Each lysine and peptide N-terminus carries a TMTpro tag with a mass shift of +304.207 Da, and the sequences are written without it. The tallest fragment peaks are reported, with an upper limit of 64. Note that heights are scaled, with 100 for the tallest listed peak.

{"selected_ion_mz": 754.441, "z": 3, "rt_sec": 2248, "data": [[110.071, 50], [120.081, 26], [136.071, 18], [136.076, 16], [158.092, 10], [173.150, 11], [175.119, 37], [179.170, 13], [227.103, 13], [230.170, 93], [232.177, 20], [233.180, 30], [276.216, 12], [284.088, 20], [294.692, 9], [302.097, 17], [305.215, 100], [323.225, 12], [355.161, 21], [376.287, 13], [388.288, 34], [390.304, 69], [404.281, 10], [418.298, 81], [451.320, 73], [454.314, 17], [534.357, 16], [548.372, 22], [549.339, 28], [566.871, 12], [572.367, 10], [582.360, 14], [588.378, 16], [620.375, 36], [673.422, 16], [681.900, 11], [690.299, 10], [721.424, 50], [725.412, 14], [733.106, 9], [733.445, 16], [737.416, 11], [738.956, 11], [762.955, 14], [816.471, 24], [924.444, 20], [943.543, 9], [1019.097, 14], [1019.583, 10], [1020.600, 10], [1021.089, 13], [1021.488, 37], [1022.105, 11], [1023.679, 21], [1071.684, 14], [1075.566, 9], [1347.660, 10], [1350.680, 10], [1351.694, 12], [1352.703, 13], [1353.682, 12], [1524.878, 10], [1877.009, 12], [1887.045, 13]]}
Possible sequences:
- IMATPEQVGKM[Oxidation]K [favoured]
- IM[Oxidation]ATPEQVGKMK [outside chance]
The peaks do not settle the modification site.
Peak annotations (top candidate):
451.320,y1
418.298,b1
549.339,b2
620.375,b3
721.424,b4
534.357,y2-CH4SO
1023.679,y4-CH4SO
390.304,a1
733.106,precursor-CH4SO+++
355.161,internal PEQ
305.215,cleaved tag
733.445,precursor-CH4SO+++ isotope

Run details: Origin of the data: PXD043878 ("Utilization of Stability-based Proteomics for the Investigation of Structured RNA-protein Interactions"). The specimen is from Homo sapiens. Sample conditions: strain: LNCaP; material: nuclear lysate. The protein sample was treated with trypsin for digestion. How were the spectra acquired? On Orbitrap Exploris 480, using HCD.